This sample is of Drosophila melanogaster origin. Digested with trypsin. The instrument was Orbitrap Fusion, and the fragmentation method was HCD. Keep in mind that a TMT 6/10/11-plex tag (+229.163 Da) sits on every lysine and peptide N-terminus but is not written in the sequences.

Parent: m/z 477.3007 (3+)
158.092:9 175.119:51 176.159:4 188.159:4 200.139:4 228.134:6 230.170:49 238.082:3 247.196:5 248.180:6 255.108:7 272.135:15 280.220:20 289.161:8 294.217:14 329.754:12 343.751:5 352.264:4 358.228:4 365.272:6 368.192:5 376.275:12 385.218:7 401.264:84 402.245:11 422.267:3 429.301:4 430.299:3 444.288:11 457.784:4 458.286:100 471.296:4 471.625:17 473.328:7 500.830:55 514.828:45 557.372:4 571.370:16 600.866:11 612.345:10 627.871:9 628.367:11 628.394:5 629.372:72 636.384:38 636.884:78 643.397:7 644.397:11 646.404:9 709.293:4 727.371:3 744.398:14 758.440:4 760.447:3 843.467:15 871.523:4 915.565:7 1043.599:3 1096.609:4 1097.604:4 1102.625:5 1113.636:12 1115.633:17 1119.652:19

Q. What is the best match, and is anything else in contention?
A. KVDNILNR
Probability: 0.99

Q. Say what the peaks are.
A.
175.119: y1
289.161: y2
402.245: y3
629.372: y5
744.398: y6
843.467: y7
294.217: b1++
343.751: b2++
401.264: b3++
915.565: b4
458.286: b4++
514.828: b5++
571.370: b6++
628.394: b7++
158.092: y1-NH3
272.135: y2-NH3
385.218: y3-NH3
612.345: y5-NH3
727.371: y6-NH3
471.296: prec-H2O+++
471.625: prec-NH3+++
200.139: int(NI-CO)
228.134: int(NI)
230.170: whole tag

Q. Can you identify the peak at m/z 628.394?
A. m/z 628.394 corresponds to b7++, i.e. the first 7 residues (KVDNILN), charge 2+.

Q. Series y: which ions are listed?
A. y1, y2, y3, y5, y6 and y7.

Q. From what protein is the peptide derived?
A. Nucleolar GTP-binding protein 1 (Non1, Q9V411), residues 353 to 360 (shared; other genes: 2).